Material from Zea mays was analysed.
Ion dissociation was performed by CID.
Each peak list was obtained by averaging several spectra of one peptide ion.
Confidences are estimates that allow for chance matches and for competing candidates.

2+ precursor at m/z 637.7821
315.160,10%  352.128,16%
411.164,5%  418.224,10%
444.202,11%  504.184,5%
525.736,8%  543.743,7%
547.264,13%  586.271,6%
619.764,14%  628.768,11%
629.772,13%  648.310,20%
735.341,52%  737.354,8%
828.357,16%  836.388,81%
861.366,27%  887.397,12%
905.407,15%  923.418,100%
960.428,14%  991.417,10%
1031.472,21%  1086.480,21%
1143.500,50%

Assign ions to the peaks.
418.22: y4, 547.26: y5, 648.31: y6, 735.34: y7, 836.39: y8, 923.42: y9, 1086.48: y10, 543.74: y10(2+), 1143.50: y11, 352.13: b3, 905.41: y9-18, 628.77: p-18(2+)

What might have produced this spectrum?
MGYSTSTEEAAK
Conf.: 99%

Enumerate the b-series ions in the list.
b3.

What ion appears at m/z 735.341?
At m/z 735.341: y7, corresponding to the last 7 residues (STEEAAK), charge 1+.

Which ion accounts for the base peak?
The ion y9 accounts for m/z 923.418: the last 9 residues (STSTEEAAK), charge 1+.

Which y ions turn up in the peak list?
y4, y5, y6, y7, y8, y9, y10 and y11.